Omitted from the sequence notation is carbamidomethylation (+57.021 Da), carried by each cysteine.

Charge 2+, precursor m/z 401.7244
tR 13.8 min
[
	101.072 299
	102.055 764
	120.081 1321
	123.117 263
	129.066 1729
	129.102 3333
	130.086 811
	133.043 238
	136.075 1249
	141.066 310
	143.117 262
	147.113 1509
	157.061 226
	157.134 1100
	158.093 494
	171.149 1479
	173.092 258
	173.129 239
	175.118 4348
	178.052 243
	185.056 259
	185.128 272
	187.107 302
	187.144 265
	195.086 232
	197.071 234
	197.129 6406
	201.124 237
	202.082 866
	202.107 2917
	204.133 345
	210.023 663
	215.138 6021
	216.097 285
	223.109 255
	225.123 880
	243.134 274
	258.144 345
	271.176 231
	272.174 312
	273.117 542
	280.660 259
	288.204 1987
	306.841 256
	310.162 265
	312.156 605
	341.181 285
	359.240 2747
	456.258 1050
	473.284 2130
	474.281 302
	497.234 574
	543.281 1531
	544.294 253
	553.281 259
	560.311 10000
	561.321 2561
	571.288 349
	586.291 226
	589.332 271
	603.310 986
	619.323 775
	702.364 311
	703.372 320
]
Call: EISNALR - 0.95
Modifications: none
Chemical formula: C33H59N11O12
Monoisotopic mass: 801.4345 Da
Error: -0.3 ppm
Backbone bonds with an ion: 5 of 6
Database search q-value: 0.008
Protein match: Cell shape-determining protein MreB (mreB, Q01465)
Residues: 248-254
Neutral mass: 801.434 Da
Fragment matches:
102.055,a1
157.134,int AL-28
158.093,y1-17
173.129,int IS-28
175.118,y1
185.128,int AL
201.124,int IS
202.082,int SN
215.138,a2
225.123,b2-18
243.134,b2
271.176,y2-17
273.117,int SNA
280.660,y5(2+)
288.204,y2
312.156,b3-18
359.240,y3
456.258,y4-17
473.284,y4
497.234,b5-18
543.281,y5-17
560.311,y5

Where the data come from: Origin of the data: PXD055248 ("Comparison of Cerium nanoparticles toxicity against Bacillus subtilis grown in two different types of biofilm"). The origin of the sample is Bacillus subtilis. Sample details: strain: NCIB3610. The protease used was trypsin. Instrument used: Q Exactive.